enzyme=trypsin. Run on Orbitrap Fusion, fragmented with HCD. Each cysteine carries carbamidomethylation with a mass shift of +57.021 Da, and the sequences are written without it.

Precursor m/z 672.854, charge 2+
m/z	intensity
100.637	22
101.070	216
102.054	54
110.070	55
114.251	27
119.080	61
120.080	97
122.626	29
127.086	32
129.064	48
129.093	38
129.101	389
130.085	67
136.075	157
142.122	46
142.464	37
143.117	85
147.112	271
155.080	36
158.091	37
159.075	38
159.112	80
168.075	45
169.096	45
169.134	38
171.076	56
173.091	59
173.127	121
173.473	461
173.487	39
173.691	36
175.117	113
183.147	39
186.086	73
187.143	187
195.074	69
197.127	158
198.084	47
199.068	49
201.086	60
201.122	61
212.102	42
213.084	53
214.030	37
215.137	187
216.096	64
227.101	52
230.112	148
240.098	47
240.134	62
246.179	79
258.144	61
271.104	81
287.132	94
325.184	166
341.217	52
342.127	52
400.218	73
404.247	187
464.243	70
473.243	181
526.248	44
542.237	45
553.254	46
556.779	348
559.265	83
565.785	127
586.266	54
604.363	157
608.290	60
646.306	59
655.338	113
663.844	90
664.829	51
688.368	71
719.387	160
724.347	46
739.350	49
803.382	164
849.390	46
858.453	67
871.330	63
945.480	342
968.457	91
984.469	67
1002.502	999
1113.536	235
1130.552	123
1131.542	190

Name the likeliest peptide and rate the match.
1. LTQGPEDSISAVK (prob. 99%)

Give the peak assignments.
101.070 → immonium Q
102.054 → immonium E
127.086 → internal GP-CO
129.101 → y1-H2O
130.085 → y1-NH3
147.112 → y1
155.080 → internal GP
158.091 → internal QG-CO
159.075 → internal SA
173.127 → internal SI-CO
186.086 → internal QG
187.143 → a2
197.127 → b2-H2O
201.122 → internal SI
212.102 → internal TQ-H2O
215.137 → b2
227.101 → internal PE
230.112 → internal TQ
240.134 → internal SAV-H2O
246.179 → y2
258.144 → internal SAV
287.132 → internal TQG
325.184 → b3-H2O
342.127 → internal PED
400.218 → b4
404.247 → y4
464.243 → y9-H2O 2+
473.243 → y9 2+
542.237 → internal PEDSI
556.779 → y11-H2O 2+
565.785 → y11 2+
604.363 → y6
663.844 → prec-H2O 2+
719.387 → y7
945.480 → y9
1002.502 → y10
1113.536 → y11-NH3
1130.552 → y11